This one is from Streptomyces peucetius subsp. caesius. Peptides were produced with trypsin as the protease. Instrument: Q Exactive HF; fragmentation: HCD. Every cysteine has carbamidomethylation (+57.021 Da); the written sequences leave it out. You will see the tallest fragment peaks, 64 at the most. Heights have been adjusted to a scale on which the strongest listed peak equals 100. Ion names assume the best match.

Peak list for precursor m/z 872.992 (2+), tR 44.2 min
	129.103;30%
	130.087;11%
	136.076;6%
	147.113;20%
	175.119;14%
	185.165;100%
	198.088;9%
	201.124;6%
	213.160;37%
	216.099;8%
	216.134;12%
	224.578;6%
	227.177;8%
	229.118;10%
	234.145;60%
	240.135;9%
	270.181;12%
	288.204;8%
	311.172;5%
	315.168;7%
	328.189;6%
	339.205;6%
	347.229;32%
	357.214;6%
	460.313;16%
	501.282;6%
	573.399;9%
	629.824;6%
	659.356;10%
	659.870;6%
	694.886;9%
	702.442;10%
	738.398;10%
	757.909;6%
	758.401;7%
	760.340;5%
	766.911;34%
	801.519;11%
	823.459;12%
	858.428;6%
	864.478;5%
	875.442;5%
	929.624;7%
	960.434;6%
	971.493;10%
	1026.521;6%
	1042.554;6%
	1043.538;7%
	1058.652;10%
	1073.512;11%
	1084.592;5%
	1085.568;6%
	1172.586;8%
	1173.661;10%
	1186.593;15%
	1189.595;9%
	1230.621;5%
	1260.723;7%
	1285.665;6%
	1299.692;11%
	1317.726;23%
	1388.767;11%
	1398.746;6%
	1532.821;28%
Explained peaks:
y1 147.113
y2 234.145
y3 347.229
y4 460.313
y5 573.399
y6 702.442
y7 801.519
y9 1058.652
y10 1173.661
y11 1260.723
y12 1317.726
y13 1388.767
y13++ 694.886
y14++ 738.398
y15 1532.821
y15++ 766.911
y16++ 823.459
b2 213.160
b3 270.181
b4 357.214
b11 1043.538
b12 1172.586
b13 1285.665
b14 1398.746
y1-H2O 129.103
y1-NH3 130.087
y2-H2O 216.134
y15-H2O++ 757.909
y15-NH3++ 758.401
b4-H2O 339.205
b11-NH3 1026.521
a2 185.165
p-NH3++ 864.478
int GSA-H2O 198.088
int LS 201.124
int GSA 216.099
int LL 227.177
int VE 229.118
Peptide: VIGSAGSDEKVELLLSK - 99%
Chemical formula: C76H133N19O27
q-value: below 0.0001
Residues whose order the peaks leave open: E9-K10